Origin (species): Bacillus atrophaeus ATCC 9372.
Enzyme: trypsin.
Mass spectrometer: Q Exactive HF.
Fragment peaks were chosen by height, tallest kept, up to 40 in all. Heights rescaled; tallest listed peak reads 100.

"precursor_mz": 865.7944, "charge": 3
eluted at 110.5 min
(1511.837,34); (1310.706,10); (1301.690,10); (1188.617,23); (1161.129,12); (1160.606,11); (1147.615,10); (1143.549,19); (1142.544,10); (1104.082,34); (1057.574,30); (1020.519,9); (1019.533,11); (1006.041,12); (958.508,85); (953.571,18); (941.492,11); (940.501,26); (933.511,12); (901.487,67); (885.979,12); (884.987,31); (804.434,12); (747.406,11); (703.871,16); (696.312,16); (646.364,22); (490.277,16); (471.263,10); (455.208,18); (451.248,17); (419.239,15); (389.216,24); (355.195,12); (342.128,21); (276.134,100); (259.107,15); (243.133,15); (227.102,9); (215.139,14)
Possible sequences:
- FQLPEDPEKPIIMVGPGTGVAPFR [almost certain, 99%]
Modified residues: none
Formula: C120H187N29O33S
Mass error: +1.8 ppm
Matched intensity: 75%
Cleavages seen: 15 of 23
Source protein: Bifunctional cytochrome P450/NADPH--P450 reductase (BATR1942_01195, A0ABN3Z921)
Protein's organism: Bacillus atrophaeus
Neutral mass: 2594.361 Da
What each peak is:
* 276.134 = b2
* 958.508 = y10
* 901.487 = y9
* 1104.082 = y21^2+
* 1511.837 = y15
* 884.987 = y17^2+
* 1057.574 = y11
* 940.501 = y10-H2O
* 389.216 = b3
* 1188.617 = y12
* 646.364 = y6
* 342.128 = int(PED)
* 451.248 = y9^2+
* 490.277 = y4
* 419.239 = y3
* 259.107 = b2-NH3
* 355.195 = int(PEK)
* 804.434 = y8
* 933.511 = y18^2+
* 747.406 = y7
* 1160.606 = y22^2+
* 941.492 = y10-NH3
* 1301.690 = y13
* 227.102 = int(PE)